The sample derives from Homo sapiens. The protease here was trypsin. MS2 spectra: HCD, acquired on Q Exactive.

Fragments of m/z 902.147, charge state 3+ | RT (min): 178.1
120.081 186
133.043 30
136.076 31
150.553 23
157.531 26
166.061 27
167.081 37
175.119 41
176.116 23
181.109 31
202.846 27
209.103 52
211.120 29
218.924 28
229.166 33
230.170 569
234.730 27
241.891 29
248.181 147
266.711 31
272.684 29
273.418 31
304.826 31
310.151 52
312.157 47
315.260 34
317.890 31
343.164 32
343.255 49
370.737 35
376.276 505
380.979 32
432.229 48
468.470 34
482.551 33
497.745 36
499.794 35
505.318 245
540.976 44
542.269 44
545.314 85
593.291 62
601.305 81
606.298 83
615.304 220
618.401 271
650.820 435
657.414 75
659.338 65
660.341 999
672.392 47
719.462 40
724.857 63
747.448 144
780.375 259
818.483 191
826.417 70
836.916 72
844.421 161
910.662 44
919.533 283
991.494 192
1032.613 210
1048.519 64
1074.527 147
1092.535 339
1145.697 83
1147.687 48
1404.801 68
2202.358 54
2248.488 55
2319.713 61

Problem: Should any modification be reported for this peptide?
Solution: Yes, specifically a TMT 6/10/11-plex tag on the N-terminus and a TMT 6/10/11-plex tag on K20.

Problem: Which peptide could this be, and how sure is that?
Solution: (tmt)-DSLDPSFTHAMQLLTAEIEK(tmt) - confident

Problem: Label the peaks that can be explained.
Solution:
  120.081 imm(F)
  181.109 internal-HA-CO
  209.103 internal-HA
  230.170 tag ion
  310.151 internal-THA
  376.276 y1
  432.229 b2
  505.318 y2
  545.314 b3
  606.298 b9-H2O 2+
  615.304 b9 2+
  618.401 y3
  650.820 b10 2+
  660.341 b4
  747.448 y4
  780.375 b12 2+
  818.483 y5
  826.417 b6-H2O
  836.916 b13 2+
  844.421 b6
  919.533 y6
  991.494 b7
  1032.613 y7
  1074.527 b8-H2O
  1092.535 b8
  1145.697 y8
  1404.801 y10

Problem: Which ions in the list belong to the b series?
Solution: b2, b3, b4, b6, b7, b8, b9, b10, b12 and b13.

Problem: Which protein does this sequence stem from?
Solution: KH domain-containing, RNA-binding, signal transduction-associated protein 1 (KHDRBS1, Q07666), residues 112 to 131.

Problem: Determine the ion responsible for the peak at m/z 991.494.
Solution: Assignment for m/z 991.494: b7, i.e. the first 7 residues (DSLDPSF), charge 1+.

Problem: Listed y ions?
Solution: y1, y2, y3, y4, y5, y6, y7, y8 and y10.